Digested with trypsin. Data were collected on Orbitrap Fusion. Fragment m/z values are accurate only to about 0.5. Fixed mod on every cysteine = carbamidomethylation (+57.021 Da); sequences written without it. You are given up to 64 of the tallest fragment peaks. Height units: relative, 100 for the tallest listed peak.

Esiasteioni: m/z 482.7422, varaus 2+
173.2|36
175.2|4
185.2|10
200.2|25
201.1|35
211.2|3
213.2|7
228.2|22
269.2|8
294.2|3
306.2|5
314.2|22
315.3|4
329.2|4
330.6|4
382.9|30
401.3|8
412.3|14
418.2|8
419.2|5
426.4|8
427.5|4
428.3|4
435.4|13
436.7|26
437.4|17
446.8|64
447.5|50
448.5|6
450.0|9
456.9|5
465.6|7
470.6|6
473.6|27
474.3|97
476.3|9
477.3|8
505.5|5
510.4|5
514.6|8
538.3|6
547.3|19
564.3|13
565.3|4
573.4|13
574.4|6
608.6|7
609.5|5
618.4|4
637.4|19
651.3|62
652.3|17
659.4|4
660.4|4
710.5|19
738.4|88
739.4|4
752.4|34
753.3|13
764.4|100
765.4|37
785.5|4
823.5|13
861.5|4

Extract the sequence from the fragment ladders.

The uncharged mass of the precursor at m/z 482.7422 (2+) is 963.470 Da.

y series from the C-terminal end, starting value H2O + H+ (19.018):
y1 175.2: +156.2 = R
y2 306.2: +131.0 = M
y3 435.4: +129.2 = E
y4 564.3: +128.9 = E
y5 651.3: +87.0 = S
y6 764.4: +113.1 = L/I
Delta (MH+ - last y): 200.1 = tentatively A + E, or L/I + S, or T + V, order unknown

From a start of one proton (1.007), the b ions read from the N-terminal end:
b2 201.1: +200.1 = tentatively A + E, or L/I + S, or T + V, order unknown
b3 314.2: +113.1 = L/I
b4 401.3: +87.1 = S
b6 659.4: +258.1 = perhaps E + E
MH+ - H2O - last b ion: 287.1 = tentatively M + R, or T + W, order unknown

So far the sequence reads <200.1>LSEEMR, with masses in place of the unread parts. Mass does not tell L from I, so L stands for either.

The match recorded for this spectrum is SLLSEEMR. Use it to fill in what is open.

200.1: SL, 200.116 by calculation
Calculated mass 963.470 Da; observed 963.470 Da.

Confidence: 0.99
Peak annotations: [(173.2, "a2"), (175.2, "y1"), (201.1, "b2"), (306.2, "y2"), (314.2, "b3"), (382.9, "y6 2+"), (401.3, "b4"), (418.2, "y3-NH3"), (435.4, "y3"), (473.6, "precursor-H2O 2+"), (547.3, "y4-NH3"), (564.3, "y4"), (565.3, "y4 13C"), (651.3, "y5"), (652.3, "y5 13C"), (659.4, "b6"), (764.4, "y6"), (765.4, "y6 13C")]